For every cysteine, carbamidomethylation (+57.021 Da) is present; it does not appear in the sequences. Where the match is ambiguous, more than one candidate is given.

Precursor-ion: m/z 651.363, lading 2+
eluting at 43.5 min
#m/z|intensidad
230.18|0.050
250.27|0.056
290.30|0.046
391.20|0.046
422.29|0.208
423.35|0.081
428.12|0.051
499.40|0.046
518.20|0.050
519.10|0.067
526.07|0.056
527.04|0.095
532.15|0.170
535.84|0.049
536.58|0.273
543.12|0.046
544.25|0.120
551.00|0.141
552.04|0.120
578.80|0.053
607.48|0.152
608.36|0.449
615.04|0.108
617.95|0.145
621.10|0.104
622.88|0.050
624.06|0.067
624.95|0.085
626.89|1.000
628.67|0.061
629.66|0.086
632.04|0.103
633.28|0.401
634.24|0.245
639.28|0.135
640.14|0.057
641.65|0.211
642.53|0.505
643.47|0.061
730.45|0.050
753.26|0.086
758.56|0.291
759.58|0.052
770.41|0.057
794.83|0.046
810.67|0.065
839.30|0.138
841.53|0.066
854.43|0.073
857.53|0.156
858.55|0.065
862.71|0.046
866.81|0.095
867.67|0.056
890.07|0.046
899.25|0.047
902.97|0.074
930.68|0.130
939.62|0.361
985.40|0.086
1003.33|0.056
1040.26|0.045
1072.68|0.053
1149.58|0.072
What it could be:
- NDSQVLIELHK(+6.02) [99%]
Share of listed intensity explained: 26% | Bonds covered: 8 of 10 | Protein: Cdc42-interacting protein 4 (Trip10, Q8CJ53) | Order not shown by the fragments: N1-D2
Annotation: b2 = 230.18, y2 = 290.30, b4-NH3 = 428.12, y4 = 532.15, b5 = 544.25, b6-H2O = 639.28, b6-H2O iso1 = 640.14, prec-H2O^2+ = 642.53, b7-NH3 = 753.26, y6 = 758.56, y6 iso1 = 759.58, b7 = 770.41, y7 = 857.53, y7 iso1 = 858.55, b8 = 899.25, y8 = 985.40, y9 = 1072.68, b10 = 1149.58

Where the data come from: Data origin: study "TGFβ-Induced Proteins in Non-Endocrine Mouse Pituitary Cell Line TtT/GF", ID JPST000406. Sample from Mus musculus. Experimental condition: strain: TtT/GF; material: cultured cells; silac mix: vehicle (light) and SB431542 TGFβ receptor I inhibitor (heavy); fraction: fraction 8. Protease: trypsin. MS/MS acquired on LTQ Orbitrap. Fragment masses are of low resolution, good to about 0.5 m/z.